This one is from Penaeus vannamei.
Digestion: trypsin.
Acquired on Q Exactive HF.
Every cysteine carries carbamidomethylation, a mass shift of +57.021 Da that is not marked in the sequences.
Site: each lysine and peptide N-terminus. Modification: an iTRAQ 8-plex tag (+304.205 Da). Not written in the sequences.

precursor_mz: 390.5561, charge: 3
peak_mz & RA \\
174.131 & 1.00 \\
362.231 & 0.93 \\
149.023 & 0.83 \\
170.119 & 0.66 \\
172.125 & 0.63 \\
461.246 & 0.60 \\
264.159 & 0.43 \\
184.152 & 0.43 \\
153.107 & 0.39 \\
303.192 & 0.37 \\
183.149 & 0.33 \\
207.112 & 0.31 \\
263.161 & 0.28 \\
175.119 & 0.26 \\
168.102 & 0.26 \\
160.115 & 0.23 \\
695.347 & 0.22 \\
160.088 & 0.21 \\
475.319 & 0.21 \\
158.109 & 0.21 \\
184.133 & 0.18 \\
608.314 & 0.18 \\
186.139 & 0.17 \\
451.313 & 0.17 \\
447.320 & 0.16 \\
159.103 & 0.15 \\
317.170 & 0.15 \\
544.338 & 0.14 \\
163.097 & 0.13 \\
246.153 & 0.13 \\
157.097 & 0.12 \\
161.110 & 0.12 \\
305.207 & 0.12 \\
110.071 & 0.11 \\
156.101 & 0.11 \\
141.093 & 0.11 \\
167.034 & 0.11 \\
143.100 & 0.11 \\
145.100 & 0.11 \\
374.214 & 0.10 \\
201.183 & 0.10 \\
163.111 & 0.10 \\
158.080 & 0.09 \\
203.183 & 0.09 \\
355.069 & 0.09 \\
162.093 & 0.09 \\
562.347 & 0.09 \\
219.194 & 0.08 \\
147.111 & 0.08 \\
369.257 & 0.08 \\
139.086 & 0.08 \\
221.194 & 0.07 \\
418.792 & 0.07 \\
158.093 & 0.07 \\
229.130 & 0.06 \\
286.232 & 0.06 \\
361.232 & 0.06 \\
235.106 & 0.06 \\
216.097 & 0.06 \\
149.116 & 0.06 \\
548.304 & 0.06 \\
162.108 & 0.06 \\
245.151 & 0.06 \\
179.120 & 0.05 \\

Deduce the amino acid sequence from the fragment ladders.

The precursor ion (m/z 390.5561, charge 3+) has a neutral mass of 1168.646 Da.

y series, C-terminal end first, starting from the mass of water plus a proton (19.018):
y1 175.119: +156.101 = R
y2 246.153: +71.034 = A
y3 374.214: +128.061 = Q
y4 461.246: +87.032 = S
y5 608.314: +147.068 = F
y6 695.347: +87.033 = S
From the last y ion up to MH+: 474.31 = perhaps A + V, or G + L/I, after taking off the terminal +304.21 (order unknown)

Starting from a proton (1.007), the b series reads from the N-terminus:
b1 362.231: +361.224 = G with the terminal +304.21
b2 475.319: +113.088 = L/I
b3 562.347: +87.028 = S

The match is GISFSQAR (calculated mass 1168.651 Da). The steps do not tell L from I, so the letters chosen there are not shown by the ladders.

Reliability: secure
Peak assignments: y1-17 at 158.093 | y1 at 175.119 | y2-17 at 229.130 | y2 at 246.153 | b1 at 362.231 | y3 at 374.214 | a2 at 447.320 | y4 at 461.246 | b2 at 475.319 | b3-18 at 544.338 | b3 at 562.347 | y5 at 608.314 | y6 at 695.347